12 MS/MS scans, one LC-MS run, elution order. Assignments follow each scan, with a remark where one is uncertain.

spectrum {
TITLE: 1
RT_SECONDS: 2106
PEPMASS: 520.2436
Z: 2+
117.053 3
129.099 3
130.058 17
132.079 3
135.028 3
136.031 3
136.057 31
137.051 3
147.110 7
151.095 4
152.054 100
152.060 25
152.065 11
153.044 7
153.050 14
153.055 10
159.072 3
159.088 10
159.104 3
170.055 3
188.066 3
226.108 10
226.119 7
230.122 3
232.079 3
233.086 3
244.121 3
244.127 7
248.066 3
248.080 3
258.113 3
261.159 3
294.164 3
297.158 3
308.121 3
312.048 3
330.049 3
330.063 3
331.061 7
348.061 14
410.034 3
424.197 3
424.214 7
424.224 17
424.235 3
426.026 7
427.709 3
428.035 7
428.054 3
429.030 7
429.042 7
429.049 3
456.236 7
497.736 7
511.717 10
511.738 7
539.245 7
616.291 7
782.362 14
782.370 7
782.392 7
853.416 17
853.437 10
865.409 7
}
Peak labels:
* 147.110 = y1
* 244.127 = y2-NH3
* 261.159 = y2
* 424.214 = y3
* 511.738 = prec-NH3^2+
* 539.245 = y4
* 782.370 = y6
* 853.416 = y7
Peptide: WADKDYNK
Probability correct: 0.90

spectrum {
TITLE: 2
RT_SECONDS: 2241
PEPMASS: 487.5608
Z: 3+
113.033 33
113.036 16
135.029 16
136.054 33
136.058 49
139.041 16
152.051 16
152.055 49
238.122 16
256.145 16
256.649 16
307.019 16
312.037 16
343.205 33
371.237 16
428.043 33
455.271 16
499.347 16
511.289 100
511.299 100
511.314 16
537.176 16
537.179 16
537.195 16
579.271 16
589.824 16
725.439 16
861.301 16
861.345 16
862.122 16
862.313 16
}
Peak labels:
* 343.205 = y3
* 511.299 = y5
* 537.176 = b5
* 861.301 = b9-H2O
* 862.313 = b9-NH3
Peptide: SNS[+79.9663]PAPASSAPAPAR
Probability correct: 0.30
Alternatives: S[+79.9663]NSPAPASSAPAPAR, probability 0.15; SNSPAPAS[+79.9663]SAPAPAR, probability 0.10; SNSPAPASS[+79.9663]APAPAR, probability 0.05

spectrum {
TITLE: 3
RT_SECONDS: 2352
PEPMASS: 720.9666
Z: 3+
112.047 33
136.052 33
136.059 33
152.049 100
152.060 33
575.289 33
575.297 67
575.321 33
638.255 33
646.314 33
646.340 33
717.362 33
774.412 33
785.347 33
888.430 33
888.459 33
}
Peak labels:
* 575.289 = y5
* 646.314 = y6
* 717.362 = y7
* 888.430 = y10
Peptide: RGS[+79.9663]GGGDSFEDGAGGGAAGQQSR
Probability correct: 0.30
Alternatives: RGSGGGDS[+79.9663]FEDGAGGGAAGQQSR, probability 0.30

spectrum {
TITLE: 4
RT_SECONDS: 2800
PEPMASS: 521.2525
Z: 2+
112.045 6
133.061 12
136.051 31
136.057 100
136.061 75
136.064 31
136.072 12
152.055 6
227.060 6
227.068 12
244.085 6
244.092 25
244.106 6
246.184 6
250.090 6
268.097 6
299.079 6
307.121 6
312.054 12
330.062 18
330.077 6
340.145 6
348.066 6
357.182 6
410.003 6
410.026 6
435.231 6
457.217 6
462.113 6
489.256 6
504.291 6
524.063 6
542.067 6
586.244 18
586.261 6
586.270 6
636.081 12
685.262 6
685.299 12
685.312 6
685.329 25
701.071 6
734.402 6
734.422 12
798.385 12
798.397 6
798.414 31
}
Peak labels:
* 227.068 = b2-NH3
* 244.092 = b2
* 357.182 = b3
* 457.217 = y3
* 489.256 = prec-CH4SO^2+
* 586.261 = y4
* 685.329 = y5
* 798.414 = y6
Peptide: DQLVEYM[+15.9949]K
Probability correct: 0.99

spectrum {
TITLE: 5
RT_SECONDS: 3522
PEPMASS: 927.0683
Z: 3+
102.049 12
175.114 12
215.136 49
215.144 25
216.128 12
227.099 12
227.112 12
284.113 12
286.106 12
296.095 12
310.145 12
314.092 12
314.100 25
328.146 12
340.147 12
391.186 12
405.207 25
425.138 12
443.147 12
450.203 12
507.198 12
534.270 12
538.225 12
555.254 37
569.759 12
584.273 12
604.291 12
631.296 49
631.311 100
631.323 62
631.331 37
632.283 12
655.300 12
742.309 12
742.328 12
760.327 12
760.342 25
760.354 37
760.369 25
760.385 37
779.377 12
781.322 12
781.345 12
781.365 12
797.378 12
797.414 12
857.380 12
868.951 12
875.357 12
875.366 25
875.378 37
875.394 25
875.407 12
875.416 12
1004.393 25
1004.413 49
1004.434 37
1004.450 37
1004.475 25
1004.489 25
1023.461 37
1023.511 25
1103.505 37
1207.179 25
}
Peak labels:
* 215.136 = a2
* 405.207 = y3
* 555.254 = internal PGERD
* 631.311 = y5
* 742.328 = y6-H2O
* 760.342 = y6
* 779.377 = b7-H2O
* 797.378 = b7
* 857.380 = y7-H2O
* 875.378 = y7
* 1004.413 = y8
* 1023.461 = b9
* 1103.505 = y9
Peptide: ELPGERDPELEDS[+79.9663]EVEDEPETER
Probability correct: 0.90

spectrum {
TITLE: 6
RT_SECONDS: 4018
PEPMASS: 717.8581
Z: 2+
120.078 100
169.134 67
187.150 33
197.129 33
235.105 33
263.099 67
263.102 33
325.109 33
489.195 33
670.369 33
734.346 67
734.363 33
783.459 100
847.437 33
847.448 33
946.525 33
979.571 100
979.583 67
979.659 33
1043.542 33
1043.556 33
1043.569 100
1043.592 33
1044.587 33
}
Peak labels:
* 120.078 = immonium F
* 235.105 = a2
* 263.102 = b2
* 489.195 = b4
* 734.346 = y6
* 847.437 = y7
* 1043.556 = y9
Peptide: FDEPVLSM[+15.9949]RPLD
Probability correct: 0.90

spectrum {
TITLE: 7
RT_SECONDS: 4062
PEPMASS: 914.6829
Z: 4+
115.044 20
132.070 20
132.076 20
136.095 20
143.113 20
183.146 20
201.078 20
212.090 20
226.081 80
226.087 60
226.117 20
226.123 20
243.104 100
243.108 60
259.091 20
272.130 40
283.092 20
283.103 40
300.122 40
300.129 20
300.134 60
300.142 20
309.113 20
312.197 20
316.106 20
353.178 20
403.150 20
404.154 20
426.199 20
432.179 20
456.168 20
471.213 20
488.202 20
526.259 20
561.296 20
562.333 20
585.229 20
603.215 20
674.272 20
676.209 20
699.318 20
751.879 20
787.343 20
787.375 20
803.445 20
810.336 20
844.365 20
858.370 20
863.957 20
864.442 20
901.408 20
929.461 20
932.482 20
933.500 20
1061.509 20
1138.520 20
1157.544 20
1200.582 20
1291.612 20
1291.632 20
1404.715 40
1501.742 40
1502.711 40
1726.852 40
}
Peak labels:
* 226.081 = b2-NH3
* 243.108 = b2
* 272.130 = a3
* 283.103 = b3-NH3
* 300.129 = b3
* 561.296 = y4
* 699.318 = internal PLTEEE
* 932.482 = y7
* 1061.509 = y8
* 1138.520 = y31^3+
* 1291.612 = y10
* 1501.742 = y12
* 1726.852 = y14
Peptide: NQGASDEAVAEALADKEDDPQPLTEEELEEREK
Probability correct: 0.90

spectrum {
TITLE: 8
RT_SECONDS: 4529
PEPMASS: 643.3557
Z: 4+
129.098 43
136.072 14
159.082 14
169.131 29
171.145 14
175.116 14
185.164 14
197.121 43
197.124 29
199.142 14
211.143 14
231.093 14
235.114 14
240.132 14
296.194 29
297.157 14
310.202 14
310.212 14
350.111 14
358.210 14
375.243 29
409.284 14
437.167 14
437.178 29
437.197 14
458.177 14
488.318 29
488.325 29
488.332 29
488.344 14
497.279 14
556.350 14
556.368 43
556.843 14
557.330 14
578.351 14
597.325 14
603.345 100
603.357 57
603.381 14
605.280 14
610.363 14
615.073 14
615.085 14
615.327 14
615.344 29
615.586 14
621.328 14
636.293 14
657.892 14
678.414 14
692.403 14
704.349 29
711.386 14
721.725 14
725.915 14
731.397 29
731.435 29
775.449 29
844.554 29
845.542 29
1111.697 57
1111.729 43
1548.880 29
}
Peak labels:
* 175.116 = y1
* 211.143 = b2
* 296.194 = internal PVV
* 297.157 = internal AQP
* 310.212 = b3
* 358.210 = y3-NH3
* 409.284 = b4
* 437.178 = internal PHSD
* 488.318 = y4
* 556.350 = y10^2+
* 603.345 = y5
* 610.363 = b6
* 615.085 = y23^4+
* 621.328 = y17^3+
* 692.403 = b7-NH3
* 725.915 = y13^2+
* 731.435 = y6
* 1111.697 = y10
Peptide: IPVVSNVDAQPHSDPAVIKDILSR
Probability correct: 0.90

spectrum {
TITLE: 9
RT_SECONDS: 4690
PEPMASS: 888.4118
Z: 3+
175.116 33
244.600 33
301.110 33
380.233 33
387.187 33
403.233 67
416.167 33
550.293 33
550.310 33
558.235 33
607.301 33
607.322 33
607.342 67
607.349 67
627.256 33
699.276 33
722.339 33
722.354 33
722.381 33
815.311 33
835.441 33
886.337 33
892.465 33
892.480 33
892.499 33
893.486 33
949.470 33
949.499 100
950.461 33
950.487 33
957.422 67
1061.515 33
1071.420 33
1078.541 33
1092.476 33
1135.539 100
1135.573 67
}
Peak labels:
* 175.116 = y1
* 403.233 = y3
* 550.293 = y4
* 607.322 = y5
* 722.354 = y6
* 815.311 = b10
* 835.441 = y7
* 886.337 = b11
* 892.465 = y8
* 949.470 = y9
* 1135.539 = y11
Peptide: AAAGDGDGAEAALAGGDSAGEGGLDGFLDR
Probability correct: 0.90

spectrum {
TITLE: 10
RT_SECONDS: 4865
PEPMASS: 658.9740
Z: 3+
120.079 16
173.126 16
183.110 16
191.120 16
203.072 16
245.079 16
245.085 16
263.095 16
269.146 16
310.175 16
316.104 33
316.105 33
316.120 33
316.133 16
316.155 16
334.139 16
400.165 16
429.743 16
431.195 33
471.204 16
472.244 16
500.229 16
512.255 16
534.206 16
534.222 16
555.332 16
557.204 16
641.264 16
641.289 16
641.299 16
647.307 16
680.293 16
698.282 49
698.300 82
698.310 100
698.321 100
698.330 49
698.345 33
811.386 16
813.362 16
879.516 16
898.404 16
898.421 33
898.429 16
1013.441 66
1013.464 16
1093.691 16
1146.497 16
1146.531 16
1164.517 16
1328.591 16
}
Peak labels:
* 120.079 = immonium F
* 191.120 = a2
* 310.175 = y2
* 316.133 = b3-H2O
* 334.139 = b3
* 534.222 = b5
* 641.289 = y5
* 647.307 = b6
* 680.293 = y6-H2O
* 698.300 = y6
* 811.386 = y7
* 898.421 = y8
* 1013.441 = y9
* 1146.497 = b11-H2O
* 1164.517 = b11
* 1328.591 = y12
Peptide: AFDEAISDLDSLGEDSYK
Probability correct: 0.99

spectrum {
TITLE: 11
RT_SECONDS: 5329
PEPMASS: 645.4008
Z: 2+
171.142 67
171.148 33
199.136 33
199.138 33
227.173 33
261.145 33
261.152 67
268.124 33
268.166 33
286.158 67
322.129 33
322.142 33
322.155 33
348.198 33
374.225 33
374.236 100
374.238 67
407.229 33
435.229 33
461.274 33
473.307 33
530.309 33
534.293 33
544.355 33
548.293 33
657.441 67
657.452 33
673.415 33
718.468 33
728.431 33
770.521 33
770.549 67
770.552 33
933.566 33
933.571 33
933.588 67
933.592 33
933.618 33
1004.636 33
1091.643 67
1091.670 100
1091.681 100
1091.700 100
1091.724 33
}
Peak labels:
* 171.148 = a2
* 261.152 = y3
* 268.166 = b3-H2O
* 322.142 = internal SAY
* 374.238 = y4
* 461.274 = internal AYLL
* 473.307 = y5
* 544.355 = y6
* 657.441 = y7
* 728.431 = b7-H2O
* 770.521 = y8
* 933.571 = y9
* 1091.643 = y11
Peptide: VVSAYLLAVLGGK
Probability correct: 0.99

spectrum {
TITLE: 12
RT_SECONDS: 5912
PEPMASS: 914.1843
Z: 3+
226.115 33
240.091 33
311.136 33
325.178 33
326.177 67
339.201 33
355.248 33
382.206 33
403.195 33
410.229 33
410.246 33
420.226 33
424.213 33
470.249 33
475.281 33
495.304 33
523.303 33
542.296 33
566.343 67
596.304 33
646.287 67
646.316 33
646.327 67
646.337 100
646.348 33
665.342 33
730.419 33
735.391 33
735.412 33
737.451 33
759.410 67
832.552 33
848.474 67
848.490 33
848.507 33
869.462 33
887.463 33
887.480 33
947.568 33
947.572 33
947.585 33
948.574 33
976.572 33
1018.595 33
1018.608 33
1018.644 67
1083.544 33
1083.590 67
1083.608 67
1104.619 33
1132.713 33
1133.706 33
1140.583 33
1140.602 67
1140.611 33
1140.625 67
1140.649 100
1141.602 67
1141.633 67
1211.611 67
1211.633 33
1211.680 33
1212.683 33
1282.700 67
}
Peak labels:
* 326.177 = b3
* 403.195 = y4-NH3
* 410.246 = internal PGAIA
* 420.226 = y4
* 542.296 = y10^2+
* 646.316 = y6
* 646.348 = b7-H2O
* 735.412 = b8
* 759.410 = y7
* 848.490 = b9
* 869.462 = y8-H2O
* 887.463 = y8
* 947.568 = b10
* 948.574 = b10 isotope
* 1018.595 = b11
* 1083.590 = y10
* 1140.602 = y11
* 1211.633 = y12
* 1282.700 = y13
Peptide: DPLPGAIALVALQQAAAGPVQLPEGSTR
Probability correct: 0.90

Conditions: Organism: Chlamydomonas reinhardtii. Peptides were produced with trypsin as the protease. MS instrument: TripleTOF 5600.